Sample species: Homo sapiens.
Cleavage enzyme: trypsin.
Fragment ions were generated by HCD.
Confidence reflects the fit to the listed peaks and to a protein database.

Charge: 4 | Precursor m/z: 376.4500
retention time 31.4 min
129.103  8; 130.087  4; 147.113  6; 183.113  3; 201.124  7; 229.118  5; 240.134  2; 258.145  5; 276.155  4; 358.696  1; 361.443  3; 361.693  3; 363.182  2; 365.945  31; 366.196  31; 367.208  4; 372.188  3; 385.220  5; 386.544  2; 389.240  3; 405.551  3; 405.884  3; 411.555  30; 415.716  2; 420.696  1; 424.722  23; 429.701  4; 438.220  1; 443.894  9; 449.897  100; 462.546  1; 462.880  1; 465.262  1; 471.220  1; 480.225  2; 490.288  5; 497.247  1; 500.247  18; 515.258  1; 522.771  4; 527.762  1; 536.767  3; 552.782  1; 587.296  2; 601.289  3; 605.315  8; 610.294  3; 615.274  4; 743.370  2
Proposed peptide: [+42.0106]-LDLRDDKDTIEK
Certainty: 99%
Competing matches: n/a
Modified residues: acetylation on the N-terminus
Calculated mass: 1501.7624 Da
Precursor mass error: +5.6 ppm
Intensity explained: 65%
Bond coverage: 9 of 11
Precursor neutral mass: 1501.771 Da
Marked peaks: 129.103 y1-H2O, 130.087 y1-NH3, 147.113 y1, 201.124 int. DL-CO, 229.118 int. DL, 258.145 y2-H2O, 276.155 y2, 358.696 y6-NH3++, 367.208 y6++, 372.188 b9+++, 385.220 int. DLR, 389.240 y3, 411.555 y10+++, 415.716 y7-H2O++, 424.722 y7++, 449.897 y11+++, 490.288 y4, 500.247 int. DLRD, 515.258 int. RDDK, 605.315 y5